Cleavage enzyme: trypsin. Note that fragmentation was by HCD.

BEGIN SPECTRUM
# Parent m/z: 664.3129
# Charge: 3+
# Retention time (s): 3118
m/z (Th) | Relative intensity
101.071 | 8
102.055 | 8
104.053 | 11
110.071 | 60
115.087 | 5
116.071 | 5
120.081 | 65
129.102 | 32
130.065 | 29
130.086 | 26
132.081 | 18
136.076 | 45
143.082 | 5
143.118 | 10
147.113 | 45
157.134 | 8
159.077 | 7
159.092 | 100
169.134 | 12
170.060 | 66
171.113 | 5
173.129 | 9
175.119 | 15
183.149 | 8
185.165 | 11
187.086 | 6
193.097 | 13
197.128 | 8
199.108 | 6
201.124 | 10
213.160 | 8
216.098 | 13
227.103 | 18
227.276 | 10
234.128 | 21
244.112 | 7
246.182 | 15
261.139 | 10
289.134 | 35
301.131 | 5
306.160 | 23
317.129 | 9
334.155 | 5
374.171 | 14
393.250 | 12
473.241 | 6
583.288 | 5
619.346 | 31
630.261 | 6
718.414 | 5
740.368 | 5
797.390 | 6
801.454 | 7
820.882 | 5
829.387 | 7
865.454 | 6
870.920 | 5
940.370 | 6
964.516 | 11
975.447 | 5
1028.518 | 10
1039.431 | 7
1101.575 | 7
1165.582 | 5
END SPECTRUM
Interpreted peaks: 102.055 (imm E), 104.053 (imm M), 110.071 (imm H), 120.081 (imm F), 129.102 (y1-H2O), 130.086 (y1-NH3), 136.076 (imm Y), 147.113 (y1), 159.092 (imm W), 197.128 (y3++), 199.108 (int(PE-CO)), 216.098 (int(NT)), 227.103 (int(PE)), 246.182 (y2), 301.131 (int(YH)), 306.160 (a2), 334.155 (b2), 374.171 (int(PEF)), 393.250 (y3), 473.241 (int(VPEF)), 583.288 (y9++), 619.346 (y5), 718.414 (y6), 797.390 (y13-CH4SO++), 801.454 (y7-CH4SO), 820.882 (y13-NH3++), 829.387 (y13++), 865.454 (y7), 964.516 (y8-CH4SO), 1028.518 (y8), 1101.575 (y9-CH4SO), 1165.582 (y9)
Best match: WFNTNYHYM(ox)VPEFVK, probability 99%
Intensity explained: 62%
Bonds covered: 9 of 14
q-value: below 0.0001
Order taken from the database: W1-F2, N3-Y6, P11-E12